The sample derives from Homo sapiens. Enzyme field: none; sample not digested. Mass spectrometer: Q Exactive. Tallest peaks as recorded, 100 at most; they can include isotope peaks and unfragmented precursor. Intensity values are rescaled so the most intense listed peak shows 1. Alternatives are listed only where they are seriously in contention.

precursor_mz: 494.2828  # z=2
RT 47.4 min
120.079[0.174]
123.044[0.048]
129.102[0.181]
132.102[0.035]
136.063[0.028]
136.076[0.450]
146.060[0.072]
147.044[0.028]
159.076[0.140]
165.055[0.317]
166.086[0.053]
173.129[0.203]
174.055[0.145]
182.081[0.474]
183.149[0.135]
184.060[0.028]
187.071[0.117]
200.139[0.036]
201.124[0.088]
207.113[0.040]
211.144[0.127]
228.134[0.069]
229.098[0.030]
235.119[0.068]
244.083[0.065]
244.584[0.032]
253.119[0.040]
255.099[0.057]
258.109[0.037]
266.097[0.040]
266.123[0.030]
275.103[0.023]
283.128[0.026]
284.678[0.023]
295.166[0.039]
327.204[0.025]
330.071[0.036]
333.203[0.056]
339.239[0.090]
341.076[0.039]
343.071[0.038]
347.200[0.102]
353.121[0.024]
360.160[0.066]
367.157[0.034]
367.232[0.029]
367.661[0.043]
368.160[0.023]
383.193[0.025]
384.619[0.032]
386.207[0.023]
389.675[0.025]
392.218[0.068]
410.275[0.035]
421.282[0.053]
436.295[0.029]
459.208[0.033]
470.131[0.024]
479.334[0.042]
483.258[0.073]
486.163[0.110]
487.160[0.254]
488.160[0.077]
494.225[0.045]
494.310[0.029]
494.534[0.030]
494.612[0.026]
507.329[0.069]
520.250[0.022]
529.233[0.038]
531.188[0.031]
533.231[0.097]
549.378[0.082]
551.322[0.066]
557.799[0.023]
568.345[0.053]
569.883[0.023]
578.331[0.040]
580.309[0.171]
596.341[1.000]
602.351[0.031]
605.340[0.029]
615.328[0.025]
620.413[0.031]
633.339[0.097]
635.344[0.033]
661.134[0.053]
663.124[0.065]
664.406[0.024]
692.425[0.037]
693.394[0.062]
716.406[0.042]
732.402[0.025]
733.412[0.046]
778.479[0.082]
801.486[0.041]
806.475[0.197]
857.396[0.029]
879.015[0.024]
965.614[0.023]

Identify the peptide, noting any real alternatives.
DAAKPLPIY [almost certain, 99%]

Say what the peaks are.
- y1, 182.081
- y2, 295.166
- y3, 392.218
- y5, 602.351
- y7, 801.486
- b2, 187.071
- b3, 258.109
- b4, 386.207
- b5, 483.258
- b6, 596.341
- b7, 693.394
- b7++, 347.200
- b8, 806.475
- b6-H2O, 578.331
- a2, 159.076
- a6, 568.345
- a8, 778.479
- internal KPL, 339.239
- internal AKPL, 410.275
- internal PLPI, 421.282
- internal KPLP, 436.295
- Imm-Y, 136.076

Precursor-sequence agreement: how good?
That is an error of +7.4 ppm, since the calculated m/z is 494.2791.